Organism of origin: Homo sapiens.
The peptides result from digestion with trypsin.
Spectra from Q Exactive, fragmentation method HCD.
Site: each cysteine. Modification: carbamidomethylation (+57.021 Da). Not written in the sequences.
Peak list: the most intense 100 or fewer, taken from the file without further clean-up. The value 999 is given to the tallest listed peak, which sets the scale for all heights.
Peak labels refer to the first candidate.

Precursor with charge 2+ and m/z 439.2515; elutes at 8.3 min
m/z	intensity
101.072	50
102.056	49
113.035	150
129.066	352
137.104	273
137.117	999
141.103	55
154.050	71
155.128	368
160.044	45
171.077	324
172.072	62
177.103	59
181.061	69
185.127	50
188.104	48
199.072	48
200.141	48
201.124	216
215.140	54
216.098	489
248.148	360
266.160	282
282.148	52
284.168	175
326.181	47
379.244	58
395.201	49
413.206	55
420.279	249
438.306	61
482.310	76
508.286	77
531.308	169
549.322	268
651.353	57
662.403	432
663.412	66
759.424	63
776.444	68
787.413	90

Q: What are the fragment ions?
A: y1-H2O (137.117) | b2 (216.098) | y5 (662.403) | y1 (155.128) | y2-H2O (266.160) | y4 (549.322) | y3 (420.279) | y2 (284.168) | y4-H2O (531.308) | int. LEK(+8.01)E (508.286) | y6 (776.444) | y5 isotope (663.412) | y6-NH3 (759.424) | int. LEK(+8.01) (379.244) | imm. E (102.056) | int. EK(+8.01)E (395.201) | b2-NH3 (199.072) | a2 (188.104)

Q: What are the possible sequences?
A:
* TNLEK(+8.01)EK(+8.01) 99%

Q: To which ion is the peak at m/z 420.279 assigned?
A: The identity of the m/z 420.279 peak is y3: the last 3 residues (KEK), charge 1+.

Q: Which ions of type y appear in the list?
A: y1, y2, y3, y4, y5 and y6.

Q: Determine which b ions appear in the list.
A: b2.

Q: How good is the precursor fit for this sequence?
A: m/z calculated: 439.2516. Resulting error: -0.3 ppm.